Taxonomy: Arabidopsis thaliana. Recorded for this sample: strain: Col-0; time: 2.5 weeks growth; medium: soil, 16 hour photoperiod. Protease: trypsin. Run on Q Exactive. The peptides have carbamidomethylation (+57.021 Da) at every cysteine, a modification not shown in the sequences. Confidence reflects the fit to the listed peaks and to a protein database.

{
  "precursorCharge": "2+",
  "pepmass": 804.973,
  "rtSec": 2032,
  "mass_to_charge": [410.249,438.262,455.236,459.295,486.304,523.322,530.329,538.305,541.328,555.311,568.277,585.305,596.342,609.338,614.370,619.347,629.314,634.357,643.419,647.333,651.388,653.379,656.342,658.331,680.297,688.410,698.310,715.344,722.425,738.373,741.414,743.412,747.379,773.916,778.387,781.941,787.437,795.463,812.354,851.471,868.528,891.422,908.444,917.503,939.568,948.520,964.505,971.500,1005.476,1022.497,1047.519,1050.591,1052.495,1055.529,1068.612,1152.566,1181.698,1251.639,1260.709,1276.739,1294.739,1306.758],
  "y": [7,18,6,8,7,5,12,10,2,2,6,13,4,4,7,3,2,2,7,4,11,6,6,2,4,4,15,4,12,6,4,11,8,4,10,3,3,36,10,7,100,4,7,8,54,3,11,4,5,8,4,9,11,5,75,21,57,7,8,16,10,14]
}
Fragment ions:
y8 868.528
y9 939.568
y10 1068.612
y11 1181.698
b5 541.328
b7 741.414
y5-NH3 596.342
y10-H2O 1050.591
b5-H2O 523.322
Best candidate: IQSVIEAGVVPRLVE, 0.75
Precursor neutral mass: 1607.931 Da